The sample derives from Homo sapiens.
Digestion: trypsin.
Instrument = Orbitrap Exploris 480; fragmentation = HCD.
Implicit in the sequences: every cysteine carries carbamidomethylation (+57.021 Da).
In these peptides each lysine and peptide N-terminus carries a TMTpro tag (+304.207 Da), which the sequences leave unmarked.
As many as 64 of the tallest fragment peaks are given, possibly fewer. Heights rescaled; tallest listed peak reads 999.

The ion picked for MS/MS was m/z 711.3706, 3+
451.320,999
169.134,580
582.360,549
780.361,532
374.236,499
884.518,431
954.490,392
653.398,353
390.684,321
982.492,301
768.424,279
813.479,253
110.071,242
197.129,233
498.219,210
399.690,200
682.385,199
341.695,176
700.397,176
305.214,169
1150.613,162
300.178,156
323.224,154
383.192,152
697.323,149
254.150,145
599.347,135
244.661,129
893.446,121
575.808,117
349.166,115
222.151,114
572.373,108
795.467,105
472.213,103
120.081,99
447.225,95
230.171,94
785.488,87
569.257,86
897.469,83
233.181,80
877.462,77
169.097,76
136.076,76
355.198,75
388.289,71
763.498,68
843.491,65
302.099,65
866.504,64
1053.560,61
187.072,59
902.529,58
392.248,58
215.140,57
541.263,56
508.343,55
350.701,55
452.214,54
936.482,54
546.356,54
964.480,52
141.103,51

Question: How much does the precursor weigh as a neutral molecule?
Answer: 2131.090 Da, calculated as (m/z − 1.00728) × 3.

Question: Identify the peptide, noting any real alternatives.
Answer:
1. S(+79.97)PQTLAPVGEDAMK | confident

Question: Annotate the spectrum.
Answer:
141.10 int AP-CO
169.10 int AP
169.13 int PV-CO
187.07 int GE
197.13 int PV
215.14 int TL
254.15 int PVG
302.10 int GED
305.21 cleaved tag
383.19 int PVGE
451.32 y1
472.21 b1
498.22 int PVGED
569.26 int PVGEDA
575.81 y8^2
582.36 y2
599.35 b3-H3PO4
653.40 y3
697.32 b3
700.40 b4-H3PO4
768.42 y4
780.36 b4-H2O
813.48 b5-H3PO4
884.52 b6-H3PO4
893.45 b5-H2O
897.47 y5
936.48 y6-H2O
954.49 y6
964.48 b6-H2O
982.49 b6
1053.56 y7
1150.61 y8